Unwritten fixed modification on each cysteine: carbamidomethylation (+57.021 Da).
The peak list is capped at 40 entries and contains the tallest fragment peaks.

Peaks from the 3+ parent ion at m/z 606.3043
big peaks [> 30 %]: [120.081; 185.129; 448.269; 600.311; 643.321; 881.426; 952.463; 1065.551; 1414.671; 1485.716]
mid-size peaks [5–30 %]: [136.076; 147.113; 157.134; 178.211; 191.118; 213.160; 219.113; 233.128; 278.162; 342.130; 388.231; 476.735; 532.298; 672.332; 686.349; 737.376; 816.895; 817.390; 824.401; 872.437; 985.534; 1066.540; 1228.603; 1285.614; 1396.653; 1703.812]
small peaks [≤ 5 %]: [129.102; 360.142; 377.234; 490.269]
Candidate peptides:
1) IAFAEGYLAGSHPDNVR: near certain, 99%
Modified residues: none; Elemental formula: C81H121N23O25; Precursor error: +0.4 ppm; Bond coverage: 13 of 16; Precursor neutral mass: 1815.891 Da; Order taken from the database: P13-D14, N15-R17
Annotated peaks: 120.081 is immonium F, 136.076 is immonium Y, 157.134 is a2, 185.129 is b2, 191.118 is int(AF-CO), 219.113 is int(AF), 388.231 is y3, 476.735 is y9²⁺, 600.311 is y5, 643.321 is y12²⁺, 737.376 is y6, 816.895 is y15²⁺, 817.390 is y15²⁺+i, 824.401 is y7, 881.426 is y8, 952.463 is y9, 1065.551 is y10, 1228.603 is y11, 1285.614 is y12, 1396.653 is y13-H2O, 1414.671 is y13, 1485.716 is y14, 1703.812 is y16

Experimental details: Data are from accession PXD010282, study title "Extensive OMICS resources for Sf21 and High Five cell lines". The study's record names Spodoptera frugiperda and Trichoplusia ni. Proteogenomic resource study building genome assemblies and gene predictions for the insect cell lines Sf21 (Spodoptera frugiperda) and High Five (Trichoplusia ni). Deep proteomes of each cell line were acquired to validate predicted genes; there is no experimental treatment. Sample conditions: strain: High Five; material: cells; extract: tryptic peptides, high pH reversed-phase prefractionated; method: MaxQuant Andromeda peak list, HCD FTMS. The proteins underwent trypsin digestion. These are deconvoluted peaks, so an ion of higher charge, the precursor included, can appear at its 1+ m/z.